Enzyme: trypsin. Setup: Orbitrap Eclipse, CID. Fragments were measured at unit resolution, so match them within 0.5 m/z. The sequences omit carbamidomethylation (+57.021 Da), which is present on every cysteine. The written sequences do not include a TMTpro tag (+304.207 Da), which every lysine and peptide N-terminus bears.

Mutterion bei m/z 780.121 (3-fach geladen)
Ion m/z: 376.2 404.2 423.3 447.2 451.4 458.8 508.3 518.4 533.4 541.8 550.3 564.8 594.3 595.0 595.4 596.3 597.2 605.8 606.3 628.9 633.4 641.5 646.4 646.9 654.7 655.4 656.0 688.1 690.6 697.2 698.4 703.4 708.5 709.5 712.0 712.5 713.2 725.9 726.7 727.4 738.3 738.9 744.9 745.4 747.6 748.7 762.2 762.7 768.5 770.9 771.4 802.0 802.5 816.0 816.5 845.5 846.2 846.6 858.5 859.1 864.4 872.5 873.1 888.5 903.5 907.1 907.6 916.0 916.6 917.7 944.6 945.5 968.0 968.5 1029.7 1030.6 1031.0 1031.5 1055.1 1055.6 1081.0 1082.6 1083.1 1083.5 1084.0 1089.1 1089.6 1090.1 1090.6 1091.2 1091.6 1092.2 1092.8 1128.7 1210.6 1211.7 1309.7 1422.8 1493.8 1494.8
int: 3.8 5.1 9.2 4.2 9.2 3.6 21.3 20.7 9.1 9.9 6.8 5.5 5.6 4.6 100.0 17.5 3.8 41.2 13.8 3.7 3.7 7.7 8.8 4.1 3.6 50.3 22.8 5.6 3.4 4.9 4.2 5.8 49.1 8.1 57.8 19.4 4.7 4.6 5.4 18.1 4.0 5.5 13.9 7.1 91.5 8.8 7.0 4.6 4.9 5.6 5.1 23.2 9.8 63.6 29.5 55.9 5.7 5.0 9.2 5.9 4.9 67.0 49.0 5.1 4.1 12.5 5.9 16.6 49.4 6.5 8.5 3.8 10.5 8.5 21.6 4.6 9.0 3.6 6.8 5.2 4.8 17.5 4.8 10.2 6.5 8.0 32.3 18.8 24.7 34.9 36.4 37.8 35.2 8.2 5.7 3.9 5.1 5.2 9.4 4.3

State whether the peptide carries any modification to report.
No.

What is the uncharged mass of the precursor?
The calculation (m/z − 1.00728) × 3 returns 2337.341 Da.

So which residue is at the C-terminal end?
Lysine (K).

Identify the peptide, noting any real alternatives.
VELQNGHQVLAHISGK (confidence 99%)

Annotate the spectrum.
y1 = 451.4, y2 = 508.3, y3 = 595.4, y4 = 708.5, y5 = 845.5, y5^2 = 423.3, y6 = 916.6, y6^2 = 458.8, y7 = 1029.7, y8 = 1128.7, y8^2 = 564.8, y9^2 = 628.9, y11^2 = 725.9, y14^2 = 903.5, y15^2 = 968.0, b1 = 404.2, b2 = 533.4, b3 = 646.4, b5 = 888.5, b7 = 1082.6, b7^2 = 541.8, b8 = 1210.6, b8^2 = 605.8, b9 = 1309.7, b9^2 = 655.4, b10 = 1422.8, b10^2 = 712.0, b11 = 1493.8, b11^2 = 747.6, b12^2 = 816.0, b13^2 = 872.5, b14^2 = 916.0, b15^2 = 944.6, b14-18^2 = 907.1, y3 13C = 596.3, y4 13C = 709.5, y6 13C = 917.7, y7 13C = 1030.6, b8 13C = 1211.7, b11 13C = 1494.8